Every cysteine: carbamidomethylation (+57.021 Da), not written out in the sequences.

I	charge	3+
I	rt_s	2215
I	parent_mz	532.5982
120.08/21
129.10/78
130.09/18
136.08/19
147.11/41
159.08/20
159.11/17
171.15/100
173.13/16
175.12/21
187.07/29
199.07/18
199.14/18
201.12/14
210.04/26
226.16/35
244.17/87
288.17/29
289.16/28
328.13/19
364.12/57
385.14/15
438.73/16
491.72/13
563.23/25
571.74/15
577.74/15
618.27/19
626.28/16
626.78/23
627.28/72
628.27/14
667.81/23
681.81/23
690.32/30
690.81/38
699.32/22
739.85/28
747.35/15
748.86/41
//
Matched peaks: 129.10: y1-H2O | 130.09: y1-NH3 | 147.11: y1 | 171.15: a2 | 199.14: b2 | 226.16: y2-H2O | 244.17: y2 | 618.27: b11-H2O²⁺ | 626.28: y11-H2O²⁺ | 626.78: y11-NH3²⁺ | 627.28: b11²⁺ | 667.81: b12-H2O²⁺ | 690.32: y12-H2O²⁺ | 690.81: y12-NH3²⁺ | 699.32: y12²⁺ | 739.85: y13-H2O²⁺ | 748.86: y13²⁺
Match: VVQCSDLGLDKVPK with a calcium ion in place of two protons (+37.947 Da) (unlocalised), 0.40
Measured neutral mass: 1594.773 Da

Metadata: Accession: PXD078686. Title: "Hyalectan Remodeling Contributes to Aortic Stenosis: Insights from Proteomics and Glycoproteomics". Taxon: Homo sapiens. Sample conditions: material: aortic valve leaflet; extract: 4 M guanidine hydrochloride extract (core matrisome), deglycosylated. Enzyme: trypsin. The instrument was Q Exactive HF, and the fragmentation method was HCD.